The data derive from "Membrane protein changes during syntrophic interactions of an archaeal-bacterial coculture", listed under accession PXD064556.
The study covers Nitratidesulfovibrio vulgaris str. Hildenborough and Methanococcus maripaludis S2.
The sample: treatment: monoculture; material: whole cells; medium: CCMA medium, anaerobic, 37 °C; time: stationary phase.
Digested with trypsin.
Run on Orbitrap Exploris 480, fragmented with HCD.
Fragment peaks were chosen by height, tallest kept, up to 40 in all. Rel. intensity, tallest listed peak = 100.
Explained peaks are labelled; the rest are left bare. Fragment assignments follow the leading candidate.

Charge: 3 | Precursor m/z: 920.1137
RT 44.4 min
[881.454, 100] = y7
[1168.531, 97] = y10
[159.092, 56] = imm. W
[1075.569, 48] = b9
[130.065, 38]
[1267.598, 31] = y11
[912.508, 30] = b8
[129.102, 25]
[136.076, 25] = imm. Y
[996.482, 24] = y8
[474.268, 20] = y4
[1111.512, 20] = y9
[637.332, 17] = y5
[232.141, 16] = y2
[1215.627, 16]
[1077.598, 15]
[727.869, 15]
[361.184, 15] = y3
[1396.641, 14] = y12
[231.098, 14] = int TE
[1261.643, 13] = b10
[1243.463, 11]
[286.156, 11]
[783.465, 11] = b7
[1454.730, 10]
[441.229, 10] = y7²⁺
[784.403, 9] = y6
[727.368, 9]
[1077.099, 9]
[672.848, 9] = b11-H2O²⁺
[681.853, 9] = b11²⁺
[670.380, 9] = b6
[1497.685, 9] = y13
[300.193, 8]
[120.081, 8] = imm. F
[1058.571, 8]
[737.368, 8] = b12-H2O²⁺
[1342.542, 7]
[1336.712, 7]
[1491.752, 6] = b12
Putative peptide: LAEKLDLEYWTEVGDDPFYLEGR
Posterior probability: 99%
Taxon: Methanococcus maripaludis | Observed mass: 2757.319 Da | Order not fixed by the main ion series: L1-D6, G22-R23